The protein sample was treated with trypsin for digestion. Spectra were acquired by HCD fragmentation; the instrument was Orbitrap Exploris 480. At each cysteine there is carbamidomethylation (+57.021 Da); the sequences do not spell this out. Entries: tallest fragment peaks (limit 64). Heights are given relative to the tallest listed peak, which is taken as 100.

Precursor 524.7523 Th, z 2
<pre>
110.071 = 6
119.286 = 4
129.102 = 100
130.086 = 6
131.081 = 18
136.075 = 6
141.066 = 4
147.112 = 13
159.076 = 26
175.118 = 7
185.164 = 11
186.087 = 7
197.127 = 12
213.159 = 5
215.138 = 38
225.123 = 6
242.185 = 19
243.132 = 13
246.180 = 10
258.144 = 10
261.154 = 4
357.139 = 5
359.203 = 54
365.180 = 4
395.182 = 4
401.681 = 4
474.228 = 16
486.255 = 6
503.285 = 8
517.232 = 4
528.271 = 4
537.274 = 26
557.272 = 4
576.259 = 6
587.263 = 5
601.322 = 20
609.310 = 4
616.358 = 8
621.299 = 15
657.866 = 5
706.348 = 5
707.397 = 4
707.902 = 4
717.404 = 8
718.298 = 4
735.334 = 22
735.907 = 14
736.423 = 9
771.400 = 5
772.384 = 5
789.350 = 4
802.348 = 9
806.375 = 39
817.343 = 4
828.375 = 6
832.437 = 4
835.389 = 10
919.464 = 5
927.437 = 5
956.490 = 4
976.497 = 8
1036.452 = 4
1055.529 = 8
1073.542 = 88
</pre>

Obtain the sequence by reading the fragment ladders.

The precursor at m/z 524.7523, charge 2+, has a neutral mass of 1047.490 Da.

The y series goes from the C-terminus, and its starting value is water plus a proton (19.018):
y1 175.118: +156.100 = R
y3 359.203: +184.085 = a gap that fits P + S (order open)
y4 474.228: +115.025 = D
y5 621.299: +147.071 = F
y6 735.334: +114.035 = N
y7 806.375: +71.041 = A
y8 919.464: +113.089 = L/I
The whole peptide (MH+) lies 129.03 above the last y ion, matching E

Combined: ELANFD(184.085 Da)R. These steps give only the mass of each gap. Read L as L or I.

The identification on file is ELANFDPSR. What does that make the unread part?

Gap 184.085 -> PS (184.085)
Its calculated mass is 1047.499 Da, and the precursor gives 1047.490.

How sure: near certain
Peaks accounted for: 175.118 y1; 215.138 a2; 225.123 b2-H2O; 243.132 b2; 359.203 y3; 395.182 y7-NH3++; 474.228 y4; 557.272 b5-H2O; 621.299 y5; 735.334 y6; 789.350 y7-NH3; 806.375 y7; 919.464 y8